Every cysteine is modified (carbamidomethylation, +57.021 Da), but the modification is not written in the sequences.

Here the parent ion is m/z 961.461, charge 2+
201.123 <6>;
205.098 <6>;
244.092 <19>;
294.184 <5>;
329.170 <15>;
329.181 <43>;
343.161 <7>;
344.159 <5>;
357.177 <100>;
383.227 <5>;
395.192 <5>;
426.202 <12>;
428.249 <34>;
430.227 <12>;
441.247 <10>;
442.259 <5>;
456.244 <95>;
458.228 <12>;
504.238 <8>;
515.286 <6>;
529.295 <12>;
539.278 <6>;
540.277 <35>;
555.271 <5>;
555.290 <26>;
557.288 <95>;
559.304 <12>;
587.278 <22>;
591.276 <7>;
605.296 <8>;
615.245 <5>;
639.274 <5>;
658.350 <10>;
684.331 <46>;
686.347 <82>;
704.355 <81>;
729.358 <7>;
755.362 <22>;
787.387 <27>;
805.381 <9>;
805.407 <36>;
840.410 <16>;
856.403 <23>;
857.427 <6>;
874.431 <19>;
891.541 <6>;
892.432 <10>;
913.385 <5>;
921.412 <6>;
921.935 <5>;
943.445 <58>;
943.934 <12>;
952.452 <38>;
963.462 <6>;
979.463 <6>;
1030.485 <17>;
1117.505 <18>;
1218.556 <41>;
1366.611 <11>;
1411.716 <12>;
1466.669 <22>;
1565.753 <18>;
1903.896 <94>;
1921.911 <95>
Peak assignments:
- 294.184: y2+
- 441.247: y3+
- 555.290: y4+
- 684.331: y5+
- 755.362: y6+
- 856.403: y7+
- 943.445: y8+
- 1030.485: y9+
- 1117.505: y10+
- 1218.556: y11+
- 1466.669: y13+
- 1565.753: y14+
- 244.092: b3+
- 357.177: b4+
- 456.244: b5+
- 557.288: b6+
- 704.355: b7+
- 805.407: b8+
- 892.432: b9+
- 979.463: b10+
- 539.278: b6-H2O+
- 686.347: b7-H2O+
- 787.387: b8-H2O+
- 874.431: b9-H2O+
- 329.181: a4+
- 428.249: a5+
- 529.295: a6+
- 952.452: parent-H2O++
- 1921.911: parent+
- 201.123: internal-VT
Assignment: GADIVTFTSSSTAENFFK, 0.99
Formula: C86H128N20O30
Monoisotopic mass: 1920.9105 Da
Intensity explained: 73%
Bonds covered: 14 of 17
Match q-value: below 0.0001
Protein: uroporphyrinogen-III C-methyltransferase (Amuc_0896, B2UQJ4)
Taxon: Akkermansia muciniphila

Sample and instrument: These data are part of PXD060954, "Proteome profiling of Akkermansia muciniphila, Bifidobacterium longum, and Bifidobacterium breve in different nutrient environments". Taxonomy: Akkermansia muciniphila ATCC BAA-835. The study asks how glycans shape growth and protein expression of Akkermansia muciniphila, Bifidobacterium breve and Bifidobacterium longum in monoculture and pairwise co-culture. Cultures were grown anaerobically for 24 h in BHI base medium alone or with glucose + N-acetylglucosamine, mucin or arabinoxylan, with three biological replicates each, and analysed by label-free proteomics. Experimental condition: strain: ATCC BAA-835; treatment: monoculture; medium: BHI base medium; material: cell pellet; time: 24 h. Enzyme: trypsin. MS/MS acquired on timsTOF Pro.